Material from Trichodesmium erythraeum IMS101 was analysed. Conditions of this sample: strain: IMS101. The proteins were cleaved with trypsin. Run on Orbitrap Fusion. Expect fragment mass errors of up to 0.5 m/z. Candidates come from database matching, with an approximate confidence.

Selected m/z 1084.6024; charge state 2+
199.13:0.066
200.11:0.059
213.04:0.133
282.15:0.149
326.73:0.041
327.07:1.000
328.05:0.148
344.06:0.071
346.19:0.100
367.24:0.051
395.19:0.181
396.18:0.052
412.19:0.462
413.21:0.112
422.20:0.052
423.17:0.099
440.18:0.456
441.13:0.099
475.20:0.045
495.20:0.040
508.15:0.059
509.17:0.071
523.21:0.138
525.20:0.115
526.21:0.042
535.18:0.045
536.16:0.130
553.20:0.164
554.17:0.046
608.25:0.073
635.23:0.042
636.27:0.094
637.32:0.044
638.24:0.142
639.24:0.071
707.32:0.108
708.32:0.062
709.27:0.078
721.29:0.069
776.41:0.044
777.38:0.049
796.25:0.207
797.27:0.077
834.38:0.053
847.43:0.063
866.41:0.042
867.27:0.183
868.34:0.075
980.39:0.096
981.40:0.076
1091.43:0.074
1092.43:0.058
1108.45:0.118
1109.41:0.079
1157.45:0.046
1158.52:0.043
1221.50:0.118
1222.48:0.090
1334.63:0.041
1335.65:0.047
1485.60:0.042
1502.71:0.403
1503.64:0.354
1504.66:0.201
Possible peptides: {"LIPDNIPALIQLASAYEAQK": "99%"}
PTMs: none
Elemental formula: C99H162N24O30
Calculated mass: 2167.1889 Da
Explained intensity: 41%
Backbone bonds with an ion: 12 of 19
Explained peaks:
a2 199.13
y3 346.19
y4 475.20
a5 525.20
b5-H2O 535.18
b5-NH3 536.16
b5 553.20
b5 isotope 554.17
y5 638.24
y5 isotope 639.24
y6 709.27
y7 796.25
y7 isotope 797.27
b8 834.38
y8 867.27
y8 isotope 868.34
y9 980.39
y9 isotope 981.40
y10-NH3 1091.43
y10-NH3 isotope 1092.43
y10 1108.45
y10 isotope 1109.41
y11 1221.50
y11 isotope 1222.48
y12 1334.63
y14-NH3 1485.60
y14 1502.71
y14 isotope 1503.64